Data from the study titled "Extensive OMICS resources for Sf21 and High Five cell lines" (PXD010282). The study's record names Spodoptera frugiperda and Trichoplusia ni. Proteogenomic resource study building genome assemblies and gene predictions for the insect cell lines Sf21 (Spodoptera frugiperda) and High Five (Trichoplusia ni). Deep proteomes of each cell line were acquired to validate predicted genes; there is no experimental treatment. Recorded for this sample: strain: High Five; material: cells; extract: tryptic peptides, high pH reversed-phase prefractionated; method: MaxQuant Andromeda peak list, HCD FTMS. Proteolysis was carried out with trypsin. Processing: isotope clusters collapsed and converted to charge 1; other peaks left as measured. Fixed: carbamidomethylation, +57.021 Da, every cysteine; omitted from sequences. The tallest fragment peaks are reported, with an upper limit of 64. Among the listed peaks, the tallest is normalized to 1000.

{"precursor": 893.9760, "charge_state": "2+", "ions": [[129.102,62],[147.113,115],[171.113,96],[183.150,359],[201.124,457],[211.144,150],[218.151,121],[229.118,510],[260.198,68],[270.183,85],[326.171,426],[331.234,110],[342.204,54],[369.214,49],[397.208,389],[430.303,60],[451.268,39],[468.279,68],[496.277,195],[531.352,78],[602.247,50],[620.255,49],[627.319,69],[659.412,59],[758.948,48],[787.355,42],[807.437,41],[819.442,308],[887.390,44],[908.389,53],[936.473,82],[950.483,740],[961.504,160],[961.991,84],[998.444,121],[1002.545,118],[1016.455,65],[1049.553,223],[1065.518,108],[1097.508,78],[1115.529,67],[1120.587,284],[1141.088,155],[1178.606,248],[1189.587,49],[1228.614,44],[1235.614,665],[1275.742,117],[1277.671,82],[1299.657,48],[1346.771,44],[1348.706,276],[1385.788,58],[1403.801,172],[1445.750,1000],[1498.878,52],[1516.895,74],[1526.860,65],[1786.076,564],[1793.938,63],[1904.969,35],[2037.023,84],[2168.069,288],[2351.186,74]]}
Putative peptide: DLLPLDAVMCQTVLAK
Confidence in the match: 0.99
PTMs: only the fixed ones; Share of listed intensity explained: 64%; Backbone bonds with an ion: 14 of 15; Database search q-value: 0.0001; From protein: Glycogen debranching enzyme (LOC113495376, A0A7E5VNL0)
Interpreted peaks: 1445.750 -> y13, 950.483 -> y8, 1235.614 -> y11, 229.118 -> b2, 201.124 -> a2, 326.171 -> internal PLD, 397.208 -> internal PLDA, 183.150 -> internal LP-CO, 819.442 -> y7, 1120.587 -> y10, 1348.706 -> y12, 1049.553 -> y9, 496.277 -> internal PLDAV, 211.144 -> internal LP, 218.151 -> y2, 147.113 -> y1, 331.234 -> y3, 171.113 -> internal AV, 531.352 -> y5, 627.319 -> internal PLDAVM, 129.102 -> y1-H2O, 430.303 -> y4, 659.412 -> y6, 342.204 -> b3